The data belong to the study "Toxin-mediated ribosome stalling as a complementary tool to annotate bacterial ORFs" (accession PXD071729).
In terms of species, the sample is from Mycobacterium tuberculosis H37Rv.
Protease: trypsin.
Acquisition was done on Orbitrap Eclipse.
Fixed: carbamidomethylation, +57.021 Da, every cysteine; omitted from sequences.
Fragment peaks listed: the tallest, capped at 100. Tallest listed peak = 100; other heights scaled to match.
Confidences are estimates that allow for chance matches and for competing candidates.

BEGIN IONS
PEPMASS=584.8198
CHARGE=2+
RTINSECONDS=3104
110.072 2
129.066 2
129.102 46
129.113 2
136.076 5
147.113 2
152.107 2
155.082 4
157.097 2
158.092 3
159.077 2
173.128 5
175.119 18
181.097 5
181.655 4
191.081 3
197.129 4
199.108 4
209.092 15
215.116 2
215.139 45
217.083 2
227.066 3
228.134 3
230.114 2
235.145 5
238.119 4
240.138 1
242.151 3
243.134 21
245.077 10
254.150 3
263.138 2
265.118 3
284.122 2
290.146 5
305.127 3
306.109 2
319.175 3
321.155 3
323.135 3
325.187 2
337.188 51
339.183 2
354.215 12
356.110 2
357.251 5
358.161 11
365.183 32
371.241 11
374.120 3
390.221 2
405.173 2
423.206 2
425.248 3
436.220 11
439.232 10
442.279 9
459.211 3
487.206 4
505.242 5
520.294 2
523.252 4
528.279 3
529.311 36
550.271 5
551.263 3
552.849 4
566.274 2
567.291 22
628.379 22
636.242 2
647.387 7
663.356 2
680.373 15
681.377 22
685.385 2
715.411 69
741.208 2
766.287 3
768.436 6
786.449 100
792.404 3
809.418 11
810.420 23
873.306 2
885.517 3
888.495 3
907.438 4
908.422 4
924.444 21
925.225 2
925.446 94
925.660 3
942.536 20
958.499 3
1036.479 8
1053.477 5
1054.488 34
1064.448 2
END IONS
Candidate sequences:
1) EPGVASVSAPVR: 99%
Modifications: none; Chemical formula: C50H85N15O17; Calculated monoisotopic mass: 1167.6248 Da; Error: +0.2 ppm; Explained intensity: 38%; Bonds covered: 10 of 11; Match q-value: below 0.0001; Protein match: Probable transcriptional regulatory protein (Rv2989, O53238); Protein's organism: Mycobacterium tuberculosis; Neutral mass: 1167.625 Da; Order not shown by the fragments: P10-V11
Identified fragments:
* 175.119 = y1
* 371.241 = y3
* 442.279 = y4
* 529.311 = y5
* 628.379 = y6
* 715.411 = y7
* 786.449 = y8
* 885.517 = y9
* 942.536 = y10
* 520.294 = y11 2+
* 284.122 = b3
* 158.092 = y1-NH3
* 354.215 = y3-NH3
* 425.248 = y4-NH3
* 768.436 = y8-H2O
* 209.092 = b2-H2O
* 365.183 = b4-H2O
* 436.220 = b5-H2O
* 523.252 = b6-H2O
* 199.108 = a2
* 228.134 = internal GVA
* 254.150 = internal PGV
* 325.187 = internal PGVA
* 129.113 = R immonium